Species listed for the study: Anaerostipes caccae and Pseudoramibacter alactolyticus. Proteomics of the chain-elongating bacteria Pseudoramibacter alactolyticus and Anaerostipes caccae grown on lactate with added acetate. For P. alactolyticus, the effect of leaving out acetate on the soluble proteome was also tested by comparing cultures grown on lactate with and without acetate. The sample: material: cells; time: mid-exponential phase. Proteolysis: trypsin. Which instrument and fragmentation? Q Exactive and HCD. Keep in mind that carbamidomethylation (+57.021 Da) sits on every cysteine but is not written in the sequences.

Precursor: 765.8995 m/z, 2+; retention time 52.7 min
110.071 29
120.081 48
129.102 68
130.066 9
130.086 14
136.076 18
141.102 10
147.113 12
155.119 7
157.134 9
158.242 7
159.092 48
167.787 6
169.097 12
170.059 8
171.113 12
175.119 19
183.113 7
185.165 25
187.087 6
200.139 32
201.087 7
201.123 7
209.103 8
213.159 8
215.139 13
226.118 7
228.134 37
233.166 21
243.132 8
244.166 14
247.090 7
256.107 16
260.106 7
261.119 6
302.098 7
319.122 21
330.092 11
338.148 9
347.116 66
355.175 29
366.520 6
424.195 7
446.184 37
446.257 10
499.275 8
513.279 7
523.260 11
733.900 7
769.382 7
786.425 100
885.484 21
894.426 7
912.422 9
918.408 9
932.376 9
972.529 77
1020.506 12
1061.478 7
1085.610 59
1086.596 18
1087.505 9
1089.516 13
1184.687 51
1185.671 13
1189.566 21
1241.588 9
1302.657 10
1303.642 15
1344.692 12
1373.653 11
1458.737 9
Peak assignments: 175.119 (y1+), 786.425 (y7+), 885.484 (y8+), 972.529 (y9+), 1085.610 (y10+), 1184.687 (y11+), 1344.692 (y12+), 347.116 (b2+), 446.184 (b3+), 319.122 (a2+), 159.092 (imm. W)
Shortlist:
#1 WCVISVPTVGWAR, 0.99
Mods: only the fixed ones
Calculated mass: 1529.7813 Da
Intensity explained: 39%
Bonds covered: 7 of 12
Source protein: Thermophilic metalloprotease (M29) (HMP0721_0460, E6MEM7)
Protein positions: 143-155
Species: Pseudoramibacter alactolyticus
Order taken from the database: P7-A12